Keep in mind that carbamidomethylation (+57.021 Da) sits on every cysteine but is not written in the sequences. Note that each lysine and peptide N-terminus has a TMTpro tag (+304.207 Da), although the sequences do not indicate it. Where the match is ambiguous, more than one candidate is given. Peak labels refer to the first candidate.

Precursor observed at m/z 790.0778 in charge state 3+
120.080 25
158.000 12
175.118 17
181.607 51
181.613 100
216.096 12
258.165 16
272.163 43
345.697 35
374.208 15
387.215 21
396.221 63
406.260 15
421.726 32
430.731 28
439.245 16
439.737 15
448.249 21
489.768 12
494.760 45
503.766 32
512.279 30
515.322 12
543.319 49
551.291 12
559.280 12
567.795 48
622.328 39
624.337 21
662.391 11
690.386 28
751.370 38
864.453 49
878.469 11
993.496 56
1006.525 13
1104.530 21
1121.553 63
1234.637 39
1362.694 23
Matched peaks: 1121.553 [y9]; 396.221 [b4²⁺]; 993.496 [y8]; 543.319 [b2]; 864.453 [y7]; 567.795 [b7²⁺]; 494.760 [b6-H2O²⁺]; 272.163 [b2²⁺]; 1234.637 [y10]; 622.328 [y5]; 751.370 [y6]; 345.697 [b3²⁺]; 503.766 [b6²⁺]; 690.386 [b3]; 430.731 [b5-H2O²⁺]; 120.080 [immonium F]; 1362.694 [y11]; 624.337 [b8²⁺]; 1104.530 [y9-NH3]; 387.215 [b4-H2O²⁺]; 175.118 [y1]; 439.737 [b5²⁺]; 406.260 [b1]; 1006.525 [b6]; 559.280 [b7-NH3²⁺]; 551.291 [y4]; 515.322 [a2]; 216.096 [int. SQ]; 662.391 [a3]; 878.469 [b5]
Proposed peptide: THFTSQQLQELEATFQR (99%)
Mods: only the fixed ones; Formula: C98[13C]7H163N27[15N]2O33; Mass error: -1.2 ppm; Bonds covered: 14 of 16; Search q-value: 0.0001; Neutral mass: 2367.212 Da

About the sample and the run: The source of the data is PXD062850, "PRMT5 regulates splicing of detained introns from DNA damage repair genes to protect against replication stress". Sample source (organism): Homo sapiens. Recorded for this sample: material: Merkel cell carcinoma cells. Digestion of the proteins employed trypsin. Run on Orbitrap Eclipse, fragmented with HCD.